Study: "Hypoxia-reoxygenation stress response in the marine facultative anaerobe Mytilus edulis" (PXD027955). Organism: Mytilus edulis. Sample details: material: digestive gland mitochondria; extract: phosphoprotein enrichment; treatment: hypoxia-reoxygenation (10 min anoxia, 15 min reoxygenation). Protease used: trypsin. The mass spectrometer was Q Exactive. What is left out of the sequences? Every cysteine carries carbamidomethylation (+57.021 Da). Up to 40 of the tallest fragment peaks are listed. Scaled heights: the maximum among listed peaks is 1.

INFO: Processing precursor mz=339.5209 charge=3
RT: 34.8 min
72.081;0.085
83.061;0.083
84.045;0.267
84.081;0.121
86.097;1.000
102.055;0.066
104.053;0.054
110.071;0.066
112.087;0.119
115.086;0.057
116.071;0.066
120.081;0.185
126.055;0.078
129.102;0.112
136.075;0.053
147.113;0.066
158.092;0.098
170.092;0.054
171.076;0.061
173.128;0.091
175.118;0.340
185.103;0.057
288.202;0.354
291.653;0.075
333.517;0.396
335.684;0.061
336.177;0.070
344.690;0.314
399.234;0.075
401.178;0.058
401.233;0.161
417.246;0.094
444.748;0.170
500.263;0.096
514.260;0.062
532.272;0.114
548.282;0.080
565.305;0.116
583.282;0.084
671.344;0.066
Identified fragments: 175.118 [y1 +R], 288.202 [y2 +L], 417.246 [y3 +E], 532.272 [y4 +D], 344.690 [y5 2+ +R], 401.233 [y6 2+ +I], 444.748 [y7 2+ +S], 158.092 [y1-NH3], 399.234 [y3-H2O], 514.260 [y4-H2O], 671.344 [y5-NH3], 335.684 [y5-H2O 2+], 336.177 [y5-NH3 2+], 583.282 [b5-NH3], 291.653 [b5-H2O 2+], 333.517 [precursor-H2O 3+], 401.178 [int RDE], 84.045 [E-H2O immonium], 86.097 [L/I immonium], 102.055 [E immonium], 112.087 [R-NH3 immonium]
Best candidate: QSIRDELR
Confidence: confident
Modified residues: none; Chemical formula: C41H73N15O15; Theoretical neutral mass: 1015.5411 Da; Error: -0.2 ppm; Bond coverage: 7 of 7